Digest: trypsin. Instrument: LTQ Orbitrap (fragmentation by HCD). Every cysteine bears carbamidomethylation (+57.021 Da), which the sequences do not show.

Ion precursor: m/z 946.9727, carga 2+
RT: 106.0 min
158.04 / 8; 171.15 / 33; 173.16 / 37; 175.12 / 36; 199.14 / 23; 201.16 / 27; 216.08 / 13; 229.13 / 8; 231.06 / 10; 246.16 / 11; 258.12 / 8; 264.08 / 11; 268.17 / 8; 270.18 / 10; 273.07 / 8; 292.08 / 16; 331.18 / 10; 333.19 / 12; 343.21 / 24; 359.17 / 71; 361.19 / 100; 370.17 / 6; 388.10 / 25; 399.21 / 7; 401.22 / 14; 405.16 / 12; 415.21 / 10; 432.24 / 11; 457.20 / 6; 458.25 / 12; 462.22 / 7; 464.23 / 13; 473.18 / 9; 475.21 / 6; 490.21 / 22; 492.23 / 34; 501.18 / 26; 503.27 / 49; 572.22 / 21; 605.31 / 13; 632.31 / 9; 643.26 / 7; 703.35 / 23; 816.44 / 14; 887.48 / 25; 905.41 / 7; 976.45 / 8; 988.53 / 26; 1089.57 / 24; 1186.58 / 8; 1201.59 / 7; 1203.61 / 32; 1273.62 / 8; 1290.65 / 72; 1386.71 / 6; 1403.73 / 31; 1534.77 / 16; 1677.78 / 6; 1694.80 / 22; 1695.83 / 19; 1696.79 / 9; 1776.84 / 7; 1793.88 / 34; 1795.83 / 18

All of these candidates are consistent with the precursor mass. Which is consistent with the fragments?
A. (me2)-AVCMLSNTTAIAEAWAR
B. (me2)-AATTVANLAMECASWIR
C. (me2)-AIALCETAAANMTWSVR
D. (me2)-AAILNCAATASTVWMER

Option A: (me2)-AVCMLSNTTAIAEAWAR. Matching the b and y ions to the spectrum gives 19 for A, 2 for B, 2 for C and 2 for D.

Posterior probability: 0.90
Fragment ions: y1+ at 175.12; y2+ at 246.16; y3+ at 432.24; y4+ at 503.27; y5+ at 632.31; y6+ at 703.35; y7+ at 816.44; y8+ at 887.48; y9+ at 988.53; y10+ at 1089.57; y11+ at 1203.61; y12+ at 1290.65; y13+ at 1403.73; y14+ at 1534.77; y15+ at 1694.80; y16+ at 1793.88; b2+ at 199.14; b3+ at 359.17; b4+ at 490.21; y2-NH3+ at 229.13; y3-NH3+ at 415.21; y11-NH3+ at 1186.58; y12-NH3+ at 1273.62; y13-NH3+ at 1386.71; y15-NH3+ at 1677.78; y16-NH3+ at 1776.84; a2+ at 171.15; a3+ at 331.18; a4+ at 462.22; internal AW at 258.12; internal CM-CO at 264.08; internal CM at 292.08; internal CML at 405.16